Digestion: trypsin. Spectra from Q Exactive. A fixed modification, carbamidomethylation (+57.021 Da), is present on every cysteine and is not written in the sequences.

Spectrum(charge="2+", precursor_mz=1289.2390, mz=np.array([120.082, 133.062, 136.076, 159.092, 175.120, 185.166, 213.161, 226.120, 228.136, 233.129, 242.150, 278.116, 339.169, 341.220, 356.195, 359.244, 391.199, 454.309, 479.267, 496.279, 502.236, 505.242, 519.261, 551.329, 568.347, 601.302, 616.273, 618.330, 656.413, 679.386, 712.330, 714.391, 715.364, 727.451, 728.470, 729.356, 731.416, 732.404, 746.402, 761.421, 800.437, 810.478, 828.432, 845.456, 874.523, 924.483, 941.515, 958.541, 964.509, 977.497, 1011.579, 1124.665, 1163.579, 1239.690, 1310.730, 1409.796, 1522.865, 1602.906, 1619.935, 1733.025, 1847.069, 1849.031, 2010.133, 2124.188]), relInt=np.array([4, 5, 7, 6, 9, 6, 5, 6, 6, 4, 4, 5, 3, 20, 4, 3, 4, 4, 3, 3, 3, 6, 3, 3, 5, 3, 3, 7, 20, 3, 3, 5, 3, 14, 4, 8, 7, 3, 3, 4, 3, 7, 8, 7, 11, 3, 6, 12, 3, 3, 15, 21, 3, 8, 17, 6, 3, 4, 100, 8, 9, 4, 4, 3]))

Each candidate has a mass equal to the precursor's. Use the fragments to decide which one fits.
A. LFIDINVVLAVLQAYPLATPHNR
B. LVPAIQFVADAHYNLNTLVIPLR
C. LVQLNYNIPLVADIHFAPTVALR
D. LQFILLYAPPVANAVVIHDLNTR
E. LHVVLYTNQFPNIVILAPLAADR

C, that is, LVQLNYNIPLVADIHFAPTVALR. The counts of b and y ions that match are 1 for A, 2 for B, 23 for C, 4 for D and 1 for E.

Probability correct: 0.99
Peak annotations: 120.082 [imm. F]; 136.076 [imm. Y]; 175.120 [y1]; 185.166 [a2]; 213.161 [b2]; 228.136 [int VQ]; 242.150 [int QL]; 278.116 [int NY]; 341.220 [b3]; 356.195 [int QLN]; 359.244 [y3]; 391.199 [int LNY]; 454.309 [b4]; 496.279 [int PLVAD]; 505.242 [int LNYN]; 519.261 [int QLNY]; 551.329 [b5-NH3]; 568.347 [b5]; 656.413 [y6]; 714.391 [b6-NH3]; 727.451 [y7]; 731.416 [b6]; 810.478 [y15++]; 828.432 [b7-NH3]; 845.456 [b7]; 874.523 [y8]; 941.515 [b8-NH3]; 958.541 [b8]; 1011.579 [y9]; 1124.665 [y10]; 1239.690 [y11]; 1310.730 [y12]; 1409.796 [y13]; 1602.906 [y15-NH3]; 1619.935 [y15]; 1733.025 [y16]; 1847.069 [y17]; 2010.133 [y18]; 2124.188 [y19]